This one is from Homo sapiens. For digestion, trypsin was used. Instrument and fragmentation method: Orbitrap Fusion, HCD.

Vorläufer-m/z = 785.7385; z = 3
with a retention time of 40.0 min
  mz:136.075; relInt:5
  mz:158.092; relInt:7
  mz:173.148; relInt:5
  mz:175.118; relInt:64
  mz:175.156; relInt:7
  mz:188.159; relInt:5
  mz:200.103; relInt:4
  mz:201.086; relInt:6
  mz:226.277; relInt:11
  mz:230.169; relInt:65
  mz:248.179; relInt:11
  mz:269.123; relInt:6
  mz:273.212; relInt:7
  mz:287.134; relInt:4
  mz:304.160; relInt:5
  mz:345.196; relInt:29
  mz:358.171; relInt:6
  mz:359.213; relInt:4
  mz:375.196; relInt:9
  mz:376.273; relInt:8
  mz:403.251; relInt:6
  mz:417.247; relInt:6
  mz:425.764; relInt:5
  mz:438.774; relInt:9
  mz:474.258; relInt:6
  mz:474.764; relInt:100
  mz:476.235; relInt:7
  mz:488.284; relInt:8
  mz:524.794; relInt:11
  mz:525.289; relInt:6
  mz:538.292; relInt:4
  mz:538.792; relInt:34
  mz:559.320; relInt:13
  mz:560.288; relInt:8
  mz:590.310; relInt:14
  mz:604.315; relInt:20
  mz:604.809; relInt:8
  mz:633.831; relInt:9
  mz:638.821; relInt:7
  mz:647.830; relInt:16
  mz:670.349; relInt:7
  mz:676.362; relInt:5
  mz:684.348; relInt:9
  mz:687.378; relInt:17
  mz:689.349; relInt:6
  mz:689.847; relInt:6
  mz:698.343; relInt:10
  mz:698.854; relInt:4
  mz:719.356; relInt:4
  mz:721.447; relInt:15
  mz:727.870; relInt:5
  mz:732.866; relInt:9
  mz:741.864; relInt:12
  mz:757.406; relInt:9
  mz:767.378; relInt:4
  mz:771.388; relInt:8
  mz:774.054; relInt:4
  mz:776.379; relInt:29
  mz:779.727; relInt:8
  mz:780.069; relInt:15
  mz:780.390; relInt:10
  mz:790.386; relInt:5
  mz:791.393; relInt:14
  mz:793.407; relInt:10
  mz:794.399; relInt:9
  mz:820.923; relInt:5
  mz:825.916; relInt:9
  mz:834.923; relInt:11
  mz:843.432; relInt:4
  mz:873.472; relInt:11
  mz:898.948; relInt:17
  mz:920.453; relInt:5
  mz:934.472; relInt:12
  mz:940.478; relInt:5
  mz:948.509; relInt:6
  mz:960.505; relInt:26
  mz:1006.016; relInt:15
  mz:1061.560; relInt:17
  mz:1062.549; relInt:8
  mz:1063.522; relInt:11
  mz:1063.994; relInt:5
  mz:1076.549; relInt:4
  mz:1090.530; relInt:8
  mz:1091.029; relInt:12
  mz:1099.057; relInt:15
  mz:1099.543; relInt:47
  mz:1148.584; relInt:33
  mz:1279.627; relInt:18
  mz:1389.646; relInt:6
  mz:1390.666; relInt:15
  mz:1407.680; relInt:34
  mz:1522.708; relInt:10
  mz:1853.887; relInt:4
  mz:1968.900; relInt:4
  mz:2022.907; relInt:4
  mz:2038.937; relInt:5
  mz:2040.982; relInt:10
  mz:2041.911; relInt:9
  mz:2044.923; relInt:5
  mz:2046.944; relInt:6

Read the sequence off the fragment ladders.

The precursor has m/z 785.7385 and charge 3+, which gives a neutral mass of 2354.194 Da.

y series, reading in from the C-terminus, initial value water plus a proton (19.018):
y1 175.118: +156.100 = R
y2 304.160: +129.042 = E
y3 375.196: +71.036 = A
y4 488.284: +113.088 = L/I
y5 559.320: +71.036 = A
y6 687.378: +128.058 = Q
y? 873.472: +186.094 = possibly W, or S + V (order not shown)
y? 960.505: +87.033 = S
y? 1061.560: +101.055 = T
y? 1148.584: +87.024 = S
y? 1279.627: +131.043 = M
y? 1407.680: +128.053 = Q
y? 1522.708: +115.028 = D
Last y ion to MH+: 832.49 = an unread stretch

b ladder (N-terminus first), start = proton (1.007):
b1 345.196: +344.189 = D with the terminal +229.16
b2 476.235: +131.039 = M
b4 948.509: +472.274 = possibly D + K(+229.16) (order not shown)

Between the cleavages of b 476.235 and y 1522.708, by the precursor mass: 357.27 = K(+229.16)

These singly charged ions give only part of the sequence: [TMT6plex]-DMK[TMT6plex]DQMSTS[186.094 Da]QALAER. Read L as L or I.

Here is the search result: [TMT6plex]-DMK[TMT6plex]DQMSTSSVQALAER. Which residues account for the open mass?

- SV: calculated 186.100, observed 186.094
Whole peptide: calculated 2354.198 Da, measured 2354.194.

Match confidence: 99%
Peak identities: 175.118 is y(1), 304.160 is y(2), 375.196 is y(3), 488.284 is y(4), 559.320 is y(5), 687.378 is y(6), 873.472 is y(8), 960.505 is y(9), 1061.560 is y(10), 1148.584 is y(11), 1279.627 is y(12), 1407.680 is y(13), 1522.708 is y(14), 940.478 is y(15)++, 1006.016 is y(16)++, 345.196 is b(1), 476.235 is b(2), 417.247 is b(3)++, 948.509 is b(4), 474.764 is b(4)++, 538.792 is b(5)++, 604.315 is b(6)++, 647.830 is b(7)++, 698.343 is b(8)++, 741.864 is b(9)++, 834.923 is b(11)++, 898.948 is b(12)++, 934.472 is b(13)++, 1091.029 is b(16)++, 158.092 is y(1)-NH3, 287.134 is y(2)-NH3, 358.171 is y(3)-NH3, 670.349 is y(6)-NH3, 1390.666 is y(13)-NH3, 638.821 is b(7)-H2O++, 689.349 is b(8)-H2O++, 689.847 is b(8)-NH3++, 732.866 is b(9)-H2O++, 776.379 is b(10)-H2O++, 825.916 is b(11)-H2O++, 779.727 is precursor-H2O+++, 780.069 is precursor-NH3+++, 200.103 is int QA, 201.086 is int AE, 230.169 is intact tag